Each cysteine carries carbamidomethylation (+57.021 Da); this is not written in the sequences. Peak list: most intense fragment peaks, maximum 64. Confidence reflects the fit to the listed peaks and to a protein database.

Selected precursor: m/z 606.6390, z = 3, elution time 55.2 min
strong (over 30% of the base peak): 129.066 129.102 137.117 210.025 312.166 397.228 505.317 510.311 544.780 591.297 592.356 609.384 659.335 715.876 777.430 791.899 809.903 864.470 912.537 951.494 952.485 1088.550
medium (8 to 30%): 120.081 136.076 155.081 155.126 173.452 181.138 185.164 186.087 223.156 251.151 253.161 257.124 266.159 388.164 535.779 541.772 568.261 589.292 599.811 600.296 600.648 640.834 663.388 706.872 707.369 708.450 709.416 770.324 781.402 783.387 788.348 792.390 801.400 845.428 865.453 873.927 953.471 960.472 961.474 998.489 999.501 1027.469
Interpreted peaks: b2 at 129.07; y1 at 181.14; internal NA at 186.09; y4^2 at 253.16; b4 at 257.12; b5 at 388.16; y4 at 505.32; y10-H2O^2 at 535.78; y10^2 at 544.78; y5 at 592.36; y11-H2O^2 at 599.81; y11-NH3^2 at 600.30; y12^2 at 659.34; y6 at 663.39; y13-H2O^2 at 706.87; y13-NH3^2 at 707.37; y13^2 at 715.88; y7 at 777.43; y14^2 at 781.40; y15-NH3^2 at 801.40; y15^2 at 809.90; y16^2 at 845.43; y8 at 864.47; y17^2 at 873.93; y9 at 951.49; y10 at 1088.55
Rank 1: AGAGMITQHSSNASPINR[+6.0201] [very strong]
PTMs: a heavy SILAC label on R18
Molecular formula: C67[13C]6H122N26O26S
Calculated monoisotopic mass: 1816.8946 Da
Precursor mass error: +0.3 ppm
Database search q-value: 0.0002
Protein match: SAFB-like transcription modulator (SLTM, Q9NWH9)
Location: 989-1006
Taxon: Homo sapiens
Precursor neutral mass: 1816.895 Da

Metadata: This sample is of Homo sapiens origin. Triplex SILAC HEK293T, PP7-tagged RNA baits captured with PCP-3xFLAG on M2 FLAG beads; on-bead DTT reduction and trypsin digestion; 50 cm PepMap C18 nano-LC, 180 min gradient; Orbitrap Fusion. The sample: strain: HEK293T; material: cells; extract: FLAG pull-down of PP7-tagged RNA. Protease: trypsin. Recorded with HCD fragmentation (instrument: Orbitrap Fusion).